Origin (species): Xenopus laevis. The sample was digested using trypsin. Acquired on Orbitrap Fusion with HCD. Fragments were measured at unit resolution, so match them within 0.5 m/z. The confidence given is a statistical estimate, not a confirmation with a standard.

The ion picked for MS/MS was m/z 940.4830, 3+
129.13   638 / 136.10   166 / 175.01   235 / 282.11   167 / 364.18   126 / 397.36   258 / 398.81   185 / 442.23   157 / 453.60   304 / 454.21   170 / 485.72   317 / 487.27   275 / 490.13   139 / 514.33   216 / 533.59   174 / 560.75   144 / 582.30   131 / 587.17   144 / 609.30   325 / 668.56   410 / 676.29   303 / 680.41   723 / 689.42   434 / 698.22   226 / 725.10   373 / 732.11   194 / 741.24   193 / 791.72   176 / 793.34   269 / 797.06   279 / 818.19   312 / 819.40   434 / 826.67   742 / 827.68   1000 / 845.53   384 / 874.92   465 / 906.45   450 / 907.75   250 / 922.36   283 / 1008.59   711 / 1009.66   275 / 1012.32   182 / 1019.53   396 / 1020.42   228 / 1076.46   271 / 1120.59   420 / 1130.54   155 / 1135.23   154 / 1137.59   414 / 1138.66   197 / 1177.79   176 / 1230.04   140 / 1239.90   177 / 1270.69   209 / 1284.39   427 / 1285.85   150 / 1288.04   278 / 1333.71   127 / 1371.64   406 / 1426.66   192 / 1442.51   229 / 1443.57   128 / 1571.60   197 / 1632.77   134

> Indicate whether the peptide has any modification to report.
No modifications to list.

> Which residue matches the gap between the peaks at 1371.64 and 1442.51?
The observed gap, 70.87, agrees with the residue mass of alanine (A), 71.04.

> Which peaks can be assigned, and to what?
y1	175.01
y4	490.13
y6	732.11
y7	845.53
y8	1008.59
y9	1137.59
y10	1284.39
y11	1371.64
y12	1442.51
y13	1571.60
y17^3	676.29
b4	454.21
b7	793.34
b7^2	397.36
b8^2	453.60
b9	1019.53
b10	1120.59
b10^2	560.75
b12^2	689.42
b13^2	725.10
b21^2	1230.04
y5-NH3	587.17
b12-H2O^2	680.41
b8 or b16^2	906.45
Imm-Y	136.10
y8+i	1009.66
b9+i	1020.42
y9+i	1138.66
y12+i	1443.57

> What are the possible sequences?
AIIRHSDLITKEASFEYLQNEGER [very strong, 99%]

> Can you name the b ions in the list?
b4, b7, b8, b9, b10, b12, b13 and b21.